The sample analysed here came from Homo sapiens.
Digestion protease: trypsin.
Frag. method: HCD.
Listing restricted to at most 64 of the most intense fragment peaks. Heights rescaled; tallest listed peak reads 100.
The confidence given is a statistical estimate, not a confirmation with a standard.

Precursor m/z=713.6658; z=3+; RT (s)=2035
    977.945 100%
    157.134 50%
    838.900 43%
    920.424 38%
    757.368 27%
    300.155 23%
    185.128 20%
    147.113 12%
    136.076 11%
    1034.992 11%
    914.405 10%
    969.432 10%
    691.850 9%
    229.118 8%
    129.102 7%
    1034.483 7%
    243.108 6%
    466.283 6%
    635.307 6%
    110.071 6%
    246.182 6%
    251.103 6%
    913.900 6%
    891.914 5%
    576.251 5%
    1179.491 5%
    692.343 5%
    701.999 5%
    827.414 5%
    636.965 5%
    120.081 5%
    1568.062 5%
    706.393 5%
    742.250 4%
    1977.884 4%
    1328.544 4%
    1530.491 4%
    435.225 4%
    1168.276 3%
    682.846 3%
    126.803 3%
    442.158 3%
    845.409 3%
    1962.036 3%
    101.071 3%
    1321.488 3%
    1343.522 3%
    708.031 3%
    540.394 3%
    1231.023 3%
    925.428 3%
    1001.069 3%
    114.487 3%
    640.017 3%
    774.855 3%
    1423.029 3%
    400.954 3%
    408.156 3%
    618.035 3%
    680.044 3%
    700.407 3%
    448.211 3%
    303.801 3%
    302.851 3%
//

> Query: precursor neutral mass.
2137.976 Da, obtained as 3 × (m/z − 1.00728).

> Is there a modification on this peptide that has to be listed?
No modification to report.

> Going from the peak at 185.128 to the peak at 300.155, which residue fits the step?
The step is 115.027; aspartate (D) has residue mass 115.027 and matches it.

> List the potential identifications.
{"ALDYYMLRNGDTMEYRK": 0.90}

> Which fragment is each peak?
147.113 → y1
466.283 → y3
827.414 → y6
635.307 → y10(2+)
691.850 → y11(2+)
757.368 → y12(2+)
838.900 → y13(2+)
920.424 → y14(2+)
977.945 → y15(2+)
1034.483 → y16(2+)
185.128 → b2
300.155 → b3
129.102 → y1-H2O
682.846 → y11-H2O(2+)
969.432 → y15-NH3(2+)
157.134 → a2
229.118 → int. LD
442.158 → int. DYY
136.076 → immonium Y
1034.992 → y16(2+) isotope

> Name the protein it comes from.
Talin-1 (TLN1, Q9Y490), residues 67 to 83.

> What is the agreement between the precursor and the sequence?
Against the calculated m/z of 713.6714, the error is -7.9 ppm.

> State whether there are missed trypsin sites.
Missed after R8 and R16; count 2.

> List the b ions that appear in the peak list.
b2 and b3.